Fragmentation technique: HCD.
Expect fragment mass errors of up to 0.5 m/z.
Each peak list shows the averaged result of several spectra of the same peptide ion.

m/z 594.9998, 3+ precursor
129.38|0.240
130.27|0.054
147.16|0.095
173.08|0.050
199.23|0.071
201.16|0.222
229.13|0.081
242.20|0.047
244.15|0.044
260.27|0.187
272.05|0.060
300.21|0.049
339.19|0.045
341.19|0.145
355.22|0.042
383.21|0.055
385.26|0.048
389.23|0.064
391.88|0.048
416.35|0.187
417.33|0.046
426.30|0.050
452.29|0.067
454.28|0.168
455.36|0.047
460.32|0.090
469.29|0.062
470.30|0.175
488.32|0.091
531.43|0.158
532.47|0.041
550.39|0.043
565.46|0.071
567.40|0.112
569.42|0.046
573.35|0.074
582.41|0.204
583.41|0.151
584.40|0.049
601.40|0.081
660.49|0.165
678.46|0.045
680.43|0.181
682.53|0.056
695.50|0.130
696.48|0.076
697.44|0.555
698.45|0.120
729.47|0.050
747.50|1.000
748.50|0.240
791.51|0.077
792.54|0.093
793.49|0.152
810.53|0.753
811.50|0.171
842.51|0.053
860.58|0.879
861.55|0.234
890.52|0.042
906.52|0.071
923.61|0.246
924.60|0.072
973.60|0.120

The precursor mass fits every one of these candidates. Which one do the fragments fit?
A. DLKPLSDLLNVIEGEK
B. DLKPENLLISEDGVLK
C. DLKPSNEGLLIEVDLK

Answer: B

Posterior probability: 99%
What each peak is:
y7: 747.50
y8: 860.58
b7: 810.53
b6: 697.44
b8: 923.61
y7 isotope: 748.50
y8 isotope: 861.55
a2: 201.16
y2: 260.27
y4: 416.35
b6-NH3: 680.43
b7 isotope: 811.50
b4: 454.28
y6: 660.49
y5: 531.43
b7-NH3: 793.49
b6 isotope: 698.45
y9: 973.60
y1: 147.16
b7-H2O: 792.54
b2: 229.13
b8 isotope: 924.60
b5-H2O: 565.46
y8-H2O: 842.51
y7-H2O: 729.47
b4 isotope: 455.36
y4 isotope: 417.33
y5 isotope: 532.47